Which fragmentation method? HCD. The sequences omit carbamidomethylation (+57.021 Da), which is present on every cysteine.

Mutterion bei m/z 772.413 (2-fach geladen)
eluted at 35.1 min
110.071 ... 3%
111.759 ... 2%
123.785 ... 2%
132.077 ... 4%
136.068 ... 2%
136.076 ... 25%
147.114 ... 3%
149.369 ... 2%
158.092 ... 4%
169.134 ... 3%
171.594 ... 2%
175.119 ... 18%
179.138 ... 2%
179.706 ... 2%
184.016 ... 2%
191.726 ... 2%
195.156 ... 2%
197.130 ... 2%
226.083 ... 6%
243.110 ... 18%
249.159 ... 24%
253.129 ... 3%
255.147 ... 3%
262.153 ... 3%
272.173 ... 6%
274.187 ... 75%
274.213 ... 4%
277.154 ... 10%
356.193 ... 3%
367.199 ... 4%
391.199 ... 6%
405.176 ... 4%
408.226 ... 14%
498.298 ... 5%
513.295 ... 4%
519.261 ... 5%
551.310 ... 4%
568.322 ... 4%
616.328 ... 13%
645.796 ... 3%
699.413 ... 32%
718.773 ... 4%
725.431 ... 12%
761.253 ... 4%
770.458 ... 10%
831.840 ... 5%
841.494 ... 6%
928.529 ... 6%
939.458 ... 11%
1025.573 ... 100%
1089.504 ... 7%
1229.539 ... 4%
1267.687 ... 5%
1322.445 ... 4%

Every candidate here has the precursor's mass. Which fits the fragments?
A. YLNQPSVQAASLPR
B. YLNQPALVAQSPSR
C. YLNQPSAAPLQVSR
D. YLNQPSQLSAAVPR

C
b and y ions matched to peaks: 10 for A, 9 for B, 12 for C and 10 for D.

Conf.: 99%
Peak labels:
175.12 y1+
262.15 y2+
699.41 y6+
770.46 y7+
841.49 y8+
928.53 y9+
1025.57 y10+
513.30 y10++
1267.69 y12+
277.15 b2+
391.20 b3+
519.26 b4+
158.09 y1-NH3+
568.32 y11-H2O++
249.16 a2+
243.11 NQ internal
356.19 LNQ internal
136.08 Imm-Y